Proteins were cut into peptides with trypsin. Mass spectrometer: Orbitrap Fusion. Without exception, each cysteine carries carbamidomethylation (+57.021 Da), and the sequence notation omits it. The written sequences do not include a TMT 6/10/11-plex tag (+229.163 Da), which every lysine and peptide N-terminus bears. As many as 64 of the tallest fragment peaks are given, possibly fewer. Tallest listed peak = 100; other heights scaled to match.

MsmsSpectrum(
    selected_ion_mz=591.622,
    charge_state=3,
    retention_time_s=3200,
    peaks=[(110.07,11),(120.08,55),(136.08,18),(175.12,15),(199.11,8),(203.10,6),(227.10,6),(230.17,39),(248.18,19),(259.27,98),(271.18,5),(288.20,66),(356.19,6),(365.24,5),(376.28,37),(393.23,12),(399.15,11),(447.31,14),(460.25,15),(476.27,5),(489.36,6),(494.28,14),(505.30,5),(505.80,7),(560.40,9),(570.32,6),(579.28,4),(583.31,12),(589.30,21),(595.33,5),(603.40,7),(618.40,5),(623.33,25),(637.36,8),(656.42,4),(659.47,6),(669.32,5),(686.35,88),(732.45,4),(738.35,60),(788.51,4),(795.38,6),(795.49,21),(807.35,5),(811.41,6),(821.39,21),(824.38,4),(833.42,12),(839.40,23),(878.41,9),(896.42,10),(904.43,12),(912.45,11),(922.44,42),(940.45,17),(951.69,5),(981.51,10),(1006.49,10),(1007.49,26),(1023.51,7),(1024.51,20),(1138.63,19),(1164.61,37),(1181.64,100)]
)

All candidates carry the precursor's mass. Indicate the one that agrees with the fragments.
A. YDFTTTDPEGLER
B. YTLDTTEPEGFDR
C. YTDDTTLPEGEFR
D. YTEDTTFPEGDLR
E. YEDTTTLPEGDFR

Choice D, YTEDTTFPEGDLR. Ion matches (b and y): 2 for A, 3 for B, 3 for C, 12 for D and 6 for E.

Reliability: 99%
Marked peaks: 686.35 [y6] | 288.20 [y2] | 738.35 [b4] | 120.08 [immonium F] | 922.44 [b6-H2O] | 230.17 [whole tag] | 623.33 [b3] | 839.40 [b5] | 589.30 [y5] | 821.39 [b5-H2O] | 136.08 [immonium Y] | 940.45 [b6] | 175.12 [y1] | 460.25 [y4] | 494.28 [b2] | 393.23 [b1] | 833.42 [y7] | 912.45 [a6] | 399.15 [int. PEGD] | 199.11 [int. PE-CO] | 811.41 [a5] | 203.10 [int. TT] | 227.10 [int. PE] | 669.32 [y6-NH3] | 595.33 [a3] | 271.18 [y2-NH3] | 365.24 [a1] | 476.27 [b2-H2O]